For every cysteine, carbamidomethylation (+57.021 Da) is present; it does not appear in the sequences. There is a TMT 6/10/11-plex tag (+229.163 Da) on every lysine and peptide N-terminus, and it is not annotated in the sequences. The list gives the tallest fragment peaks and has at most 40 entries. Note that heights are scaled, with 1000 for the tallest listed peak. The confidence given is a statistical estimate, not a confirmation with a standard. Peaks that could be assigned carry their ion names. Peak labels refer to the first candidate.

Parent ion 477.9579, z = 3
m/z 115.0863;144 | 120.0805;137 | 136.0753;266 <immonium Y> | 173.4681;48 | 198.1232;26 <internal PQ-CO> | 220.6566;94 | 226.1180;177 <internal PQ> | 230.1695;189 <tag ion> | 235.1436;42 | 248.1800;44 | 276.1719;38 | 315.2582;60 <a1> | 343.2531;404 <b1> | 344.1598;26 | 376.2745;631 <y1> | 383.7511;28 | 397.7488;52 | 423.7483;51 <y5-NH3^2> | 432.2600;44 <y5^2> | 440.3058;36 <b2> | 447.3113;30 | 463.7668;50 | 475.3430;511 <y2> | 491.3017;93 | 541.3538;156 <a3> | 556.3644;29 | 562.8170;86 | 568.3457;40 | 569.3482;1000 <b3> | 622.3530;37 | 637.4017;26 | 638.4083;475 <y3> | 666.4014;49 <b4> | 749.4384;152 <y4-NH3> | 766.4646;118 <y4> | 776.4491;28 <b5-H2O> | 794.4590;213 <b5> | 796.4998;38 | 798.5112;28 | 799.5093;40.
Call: LPEPQYVK [99%]
Theoretical neutral mass: 1430.8539 Da; Precursor error: -1.4 ppm; Intensity explained: 80%; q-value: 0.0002; Protein: Dolichyl-phosphate-mannose--protein mannosyltransferase (CTHT_0011540, G0S0X1); Neutral mass: 1430.852 Da

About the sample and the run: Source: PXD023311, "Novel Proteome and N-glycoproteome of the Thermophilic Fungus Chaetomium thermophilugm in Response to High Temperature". This sample is of Thermochaetoides thermophila origin. Experimental condition: strain: CGMCC 3.17990; material: mycelium; medium: CCM medium; time: 3 days growth; temperature: 30, 50 and 55 °C mixed in one TMT set; fraction: 9. The proteins were cleaved with trypsin. Spectra were acquired by HCD fragmentation; the instrument was Q Exactive Plus.